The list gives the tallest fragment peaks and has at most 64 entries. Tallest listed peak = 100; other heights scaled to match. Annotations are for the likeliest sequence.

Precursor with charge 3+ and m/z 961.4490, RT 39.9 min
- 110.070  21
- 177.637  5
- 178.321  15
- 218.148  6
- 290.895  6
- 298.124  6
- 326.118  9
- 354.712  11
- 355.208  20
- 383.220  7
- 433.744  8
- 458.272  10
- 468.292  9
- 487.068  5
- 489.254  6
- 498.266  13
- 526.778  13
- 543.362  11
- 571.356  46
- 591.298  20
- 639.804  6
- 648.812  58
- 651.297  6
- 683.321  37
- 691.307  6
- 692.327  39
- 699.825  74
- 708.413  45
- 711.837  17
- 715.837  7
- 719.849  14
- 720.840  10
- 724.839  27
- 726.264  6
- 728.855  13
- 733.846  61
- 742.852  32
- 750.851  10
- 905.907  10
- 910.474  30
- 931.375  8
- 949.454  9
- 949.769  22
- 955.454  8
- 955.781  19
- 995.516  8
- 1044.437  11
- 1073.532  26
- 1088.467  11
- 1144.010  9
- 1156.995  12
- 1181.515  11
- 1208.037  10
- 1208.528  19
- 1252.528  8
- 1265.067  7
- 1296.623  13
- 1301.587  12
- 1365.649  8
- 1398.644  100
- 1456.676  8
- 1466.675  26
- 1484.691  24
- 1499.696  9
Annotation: y2 +AK 218.148, y3 +H 355.208, y4 +I 468.292, y8 910.474, y9 +Y 1073.532, y10 +C[Nethylmaleimide] 1301.587, y10++ 651.297, y11 +P 1398.644, y11++ 699.825, y12 +T 1499.696, b4 458.272, b5 +I 571.356, b6 +H 708.413, b6++ 354.712, b7++ +G 383.220, b8++ +T 433.744, b9 +E 995.516, b9++ 498.266, b10++ +G 526.778, b11++ +E 591.298, b12 +D 1296.623, b12++ 648.812, b13++ +S 692.327, b14 +T 1484.691, b14++ 742.852, b21++ 1208.037, y11-NH3++ 691.307, b9-H2O++ 489.254, b12-H2O++ 639.804, b13-H2O 1365.649, b13-H2O++ 683.321, b14-H2O 1466.675, b14-H2O++ 733.846, a5 543.362, p-H2O+++ 955.454, p-NH3+++ 955.781, internal PC[Nethylmaleimide]-CO 298.124, internal PC[Nethylmaleimide] 326.118, imm(H) 110.070
Call: RSTLIHGTEGEDSTPC[Nethylmaleimide]YGQQEIHAK
Posterior probability: 0.99
Matched intensity: 76%
Backbone bonds with an ion: 17 of 24
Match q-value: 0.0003
Observed mass: 2881.325 Da
Residues the ladder does not order: R1-L4, G18-E21, A24-K25

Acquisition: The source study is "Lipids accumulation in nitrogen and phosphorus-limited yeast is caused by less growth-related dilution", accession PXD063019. The study covers Yarrowia lipolytica and Rhodotorula toruloides. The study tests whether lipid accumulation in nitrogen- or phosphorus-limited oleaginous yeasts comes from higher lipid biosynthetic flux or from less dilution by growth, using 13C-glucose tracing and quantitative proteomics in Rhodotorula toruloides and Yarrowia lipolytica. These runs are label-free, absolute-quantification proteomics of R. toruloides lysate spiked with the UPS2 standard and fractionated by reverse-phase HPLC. Digestion of the proteins employed trypsin. Spectra were acquired by HCD fragmentation.